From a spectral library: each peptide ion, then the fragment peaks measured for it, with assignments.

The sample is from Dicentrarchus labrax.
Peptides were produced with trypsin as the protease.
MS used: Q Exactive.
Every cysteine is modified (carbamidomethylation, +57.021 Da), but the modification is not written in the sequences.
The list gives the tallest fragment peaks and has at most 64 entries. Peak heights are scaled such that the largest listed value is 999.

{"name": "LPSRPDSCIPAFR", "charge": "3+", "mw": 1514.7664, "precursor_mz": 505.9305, "peakList": [[110.072, 280], [110.682, 59], [115.087, 151], [120.081, 211, "Imm-F"], [127.050, 55], [129.066, 58], [129.102, 253], [130.065, 94], [130.086, 64], [136.076, 117], [141.102, 170], [147.113, 147], [157.098, 52], [157.134, 161], [159.092, 106], [168.045, 50], [169.097, 118], [173.128, 245], [175.119, 338, "y1"], [183.149, 129, "a2"], [185.165, 350], [195.087, 67], [201.123, 116], [211.144, 78, "b2"], [226.118, 139], [233.913, 54], [235.119, 62], [260.196, 97], [283.347, 71], [298.991, 51], [386.675, 65], [393.225, 110, "y3"], [399.208, 62], [401.171, 62], [442.738, 58], [472.271, 52], [490.277, 999, "y4"], [498.278, 65], [553.272, 103, "b10-H2O(2+)"], [602.669, 56], [619.333, 65], [628.633, 51], [629.321, 121], [653.321, 135, "y11(2+)"], [653.820, 178, "y11(2+) iso1"], [675.288, 68], [693.328, 67, "y12-NH3(2+)"], [701.847, 582, "y12(2+)"], [709.325, 94], [785.408, 115], [787.406, 74], [800.330, 142], [822.407, 104], [846.443, 65], [850.421, 99, "y7"], [885.419, 135, "a8"], [903.459, 137], [907.509, 145], [913.416, 130, "b8"], [1062.501, 108, "y9"], [1159.984, 73], [1202.581, 69], [1292.866, 56], [1478.556, 75]]}
ID confidence: confident, 99%

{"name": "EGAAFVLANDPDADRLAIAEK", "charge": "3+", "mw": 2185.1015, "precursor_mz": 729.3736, "peakList": [[157.133, 132, "internal LA-CO"], [169.061, 186, "b2-H2O"], [185.128, 182, "internal LA"], [185.165, 235, "internal VL-CO"], [187.071, 367, "b2"], [191.118, 125, "internal AF-CO"], [200.103, 130, "internal GAA"], [201.123, 125], [212.103, 261], [213.159, 211, "internal VL"], [219.113, 188, "internal AF"], [219.149, 316, "internal FV-CO"], [240.097, 275, "b3-H2O"], [247.144, 270, "internal FV"], [258.108, 608, "b3"], [258.144, 308, "y2-H2O"], [270.144, 140], [276.155, 242, "y2"], [283.140, 465], [301.114, 180, "internal AND"], [301.150, 113, "a4"], [311.134, 825, "b4-H2O"], [318.181, 133, "internal AFV"], [329.145, 254, "b4"], [347.191, 444, "y3"], [360.155, 195], [383.192, 107], [414.198, 238, "internal LAND"], [430.208, 273], [431.189, 137], [448.218, 124, "a5"], [458.203, 480, "b5-H2O"], [460.277, 137, "y4"], [476.214, 163, "b5"], [513.267, 110], [545.268, 207], [557.271, 114, "b6-H2O"], [599.824, 859, "y11(2+)"], [656.335, 151], [714.358, 217, "y13(2+)"], [749.877, 485, "y14(2+)"], [759.359, 153], [800.498, 209, "y7"], [806.419, 602, "y15(2+)"], [838.443, 104], [852.456, 131], [855.954, 329, "y16(2+)"], [856.454, 478, "y16(2+) iso1"], [858.424, 210], [923.492, 156], [929.489, 192, "y17(2+)"], [956.470, 171], [985.445, 141], [986.562, 225, "y9"], [1003.522, 111], [1052.536, 239], [1058.548, 207], [1070.548, 139], [1152.563, 201], [1184.583, 306], [1198.641, 999, "y11"], [1313.667, 140, "y12"], [1427.709, 161, "y13"], [1498.747, 165, "y14"]]}
ID confidence: confident, 99%

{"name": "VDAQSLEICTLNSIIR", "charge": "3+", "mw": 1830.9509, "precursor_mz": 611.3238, "peakList": [[133.043, 262, "Imm-C(cam)"], [143.118, 92], [159.076, 58], [169.097, 108], [171.113, 53], [172.115, 64], [173.129, 160, "internal SL-CO"], [175.119, 405, "y1"], [185.092, 56], [187.108, 107, "a2"], [187.144, 121, "internal TL-CO"], [197.128, 75, "internal TL-H2O"], [200.103, 143, "internal AQ"], [201.123, 154, "internal SL"], [207.113, 78], [215.103, 274, "b2"], [215.139, 144, "internal TL"], [217.137, 234], [230.114, 68], [243.134, 106, "internal LE"], [245.132, 128], [266.150, 77], [268.129, 50, "b3-H2O"], [271.176, 114, "y2-NH3"], [284.160, 64], [286.140, 91, "b3"], [288.203, 184, "y2"], [301.150, 66], [312.155, 81, "internal SLE-H2O"], [315.130, 95, "internal DAQ"], [315.167, 53, "internal LNS"], [330.166, 136, "internal SLE"], [384.152, 80], [401.287, 112, "y3"], [414.198, 60, "b4"], [483.221, 59, "b5-H2O"], [488.320, 326, "y4"], [492.293, 203], [497.235, 52], [501.230, 50, "b5"], [585.335, 130, "y5-NH3"], [602.362, 999, "y5"], [605.377, 199], [614.313, 94, "b6"], [644.289, 113], [676.326, 113], [698.419, 66, "y6-NH3"], [704.445, 64], [715.446, 457, "y6"], [725.344, 66, "b7-H2O"], [743.357, 188, "b7"], [791.479, 130], [799.470, 83, "y7-NH3"], [816.493, 700, "y7"], [867.506, 223], [888.531, 221], [958.514, 62, "y8-H2O"], [959.500, 72, "y8-NH3"], [975.562, 68], [976.523, 504, "y8"], [980.589, 57], [1089.611, 107, "y9"], [1109.629, 52], [1173.666, 56]]}
ID confidence: confident, 99%

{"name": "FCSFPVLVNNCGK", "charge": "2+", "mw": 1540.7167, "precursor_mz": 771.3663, "peakList": [[110.072, 53], [115.050, 49], [116.071, 36], [120.081, 919, "Imm-F"], [129.102, 171, "y1-H2O"], [130.065, 112], [132.081, 39], [133.043, 60, "Imm-C(cam)"], [136.076, 222], [147.113, 97, "y1"], [155.082, 46], [159.092, 130], [165.102, 536], [169.133, 134, "internal PV-CO"], [171.113, 61], [173.129, 38], [175.119, 61], [183.150, 113], [189.102, 47], [191.118, 102], [197.129, 160, "internal PV"], [204.134, 118, "y2"], [211.144, 46], [217.097, 189, "internal SF-H2O"], [226.119, 37], [235.108, 50, "internal SF"], [244.093, 76], [272.173, 106], [280.112, 139, "a2"], [286.119, 408], [291.080, 135], [304.129, 368], [308.106, 501, "b2"], [310.213, 117, "internal PVL"], [314.149, 48], [317.219, 42], [364.165, 121, "y3"], [377.128, 467, "b3-H2O"], [395.138, 259, "b3"], [409.280, 71, "internal PVLV"], [413.217, 48], [461.182, 70, "y4-NH3"], [478.208, 113, "y4"], [496.201, 84], [500.764, 43, "y9(2+)"], [514.211, 61], [524.196, 63, "b4-H2O"], [575.224, 135, "y5-NH3"], [592.251, 411, "y5"], [640.828, 170], [659.370, 57], [674.292, 41, "y6-NH3"], [691.320, 318, "y6"], [706.346, 49], [774.401, 39], [799.468, 44], [804.404, 321, "y7"], [811.409, 72], [903.472, 98, "y8"], [968.476, 41], [983.494, 98, "y9-NH3"], [1000.525, 999, "y9"], [1147.587, 93, "y10"], [1234.627, 143, "y11"]]}
ID confidence: confident, 99%

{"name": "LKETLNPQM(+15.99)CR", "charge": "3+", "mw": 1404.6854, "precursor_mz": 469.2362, "peakList": [[101.072, 107, "Imm-Q"], [102.056, 94, "Imm-E"], [102.297, 83], [102.382, 83], [108.767, 88], [109.943, 89], [110.072, 696], [110.682, 124], [111.667, 98], [115.087, 240], [129.103, 999], [136.076, 123], [143.119, 205], [144.565, 128], [151.456, 112], [151.848, 103], [157.099, 93], [168.982, 115], [175.120, 276, "y1"], [185.129, 138], [186.125, 122], [198.125, 132], [204.135, 112], [213.088, 111], [224.967, 99], [226.120, 332], [228.136, 102], [228.633, 93], [231.098, 98], [242.187, 155, "b2"], [322.154, 389, "y5-CH4SO(2+)"], [335.151, 209, "y2"], [354.153, 902, "y5(2+)"], [360.184, 119], [391.166, 125], [418.188, 538, "y3-CH4SO"], [442.735, 113], [472.279, 295, "b4"], [482.187, 461, "y3"], [487.302, 97], [529.221, 159], [546.248, 327, "y4-CH4SO"], [546.302, 146], [551.283, 119], [555.293, 116], [557.365, 132, "a5"], [567.354, 148, "b5-H2O"], [569.296, 155], [573.668, 99], [584.763, 105], [585.361, 146, "b5"], [593.221, 226, "y4-NH3"], [610.247, 385, "y4"], [643.301, 987, "y5-CH4SO"], [672.262, 141], [690.271, 102, "y5-NH3"], [699.398, 119], [707.300, 790, "y5"], [734.204, 185], [787.102, 151], [833.304, 152], [991.056, 104], [1385.780, 111]]}
ID confidence: confident, 98%